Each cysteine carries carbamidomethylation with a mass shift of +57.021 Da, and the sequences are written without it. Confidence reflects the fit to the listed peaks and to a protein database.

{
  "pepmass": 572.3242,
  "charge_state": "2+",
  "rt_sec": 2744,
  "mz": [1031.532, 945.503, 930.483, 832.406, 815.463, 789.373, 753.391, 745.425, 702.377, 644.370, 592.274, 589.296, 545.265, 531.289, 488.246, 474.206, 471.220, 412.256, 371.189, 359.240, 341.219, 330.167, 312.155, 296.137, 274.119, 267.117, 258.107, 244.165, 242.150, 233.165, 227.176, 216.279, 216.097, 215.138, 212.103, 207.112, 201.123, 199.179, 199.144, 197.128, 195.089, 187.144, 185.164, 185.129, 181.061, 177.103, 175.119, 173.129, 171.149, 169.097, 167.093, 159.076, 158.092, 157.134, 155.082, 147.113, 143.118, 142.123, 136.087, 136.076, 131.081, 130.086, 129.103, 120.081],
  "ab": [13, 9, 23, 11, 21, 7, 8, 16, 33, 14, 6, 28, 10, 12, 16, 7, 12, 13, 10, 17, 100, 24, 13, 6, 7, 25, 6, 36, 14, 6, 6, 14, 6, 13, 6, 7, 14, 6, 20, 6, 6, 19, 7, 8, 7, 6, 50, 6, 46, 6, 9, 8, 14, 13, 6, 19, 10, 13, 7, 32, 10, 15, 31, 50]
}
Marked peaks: {"y1+": 147.11, "y2+": 244.17, "y3+": 341.22, "y4+": 412.26, "y8+": 945.50, "b2+": 199.14, "y1-H2O+": 129.10, "y1-NH3+": 130.09, "a2+": 171.15, "imm Y": 136.08}
Suggested sequence: VVIQEYAPPK (confidence 99%)
Modifications: none | Elemental formula: C54H86N12O15 | Theoretical neutral mass: 1142.6336 Da | Mass error: +0.3 ppm | Species: Proteus mirabilis | Neutral mass: 1142.634 Da | Stretches of unproven order: I3-Y6
Likely interfering peptide: ITDIITPSER, charge 2, m/z 572.81; its peaks: y1+ 175.12, b2+ 215.14, b3+ 330.17, y4+ 488.25, y5+ 589.30, y6+ 702.38, y7+ 815.46, y8+ 930.48, y9+ 1031.53

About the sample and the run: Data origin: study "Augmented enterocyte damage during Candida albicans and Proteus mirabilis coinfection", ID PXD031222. The study covers Candida albicans and Proteus mirabilis HI4320. Sample details: strain: HI4320; medium: KBM cell culture medium; treatment: none (unconditioned medium); time: 5 h. Digestion was done with trypsin. The data come from Q Exactive HF.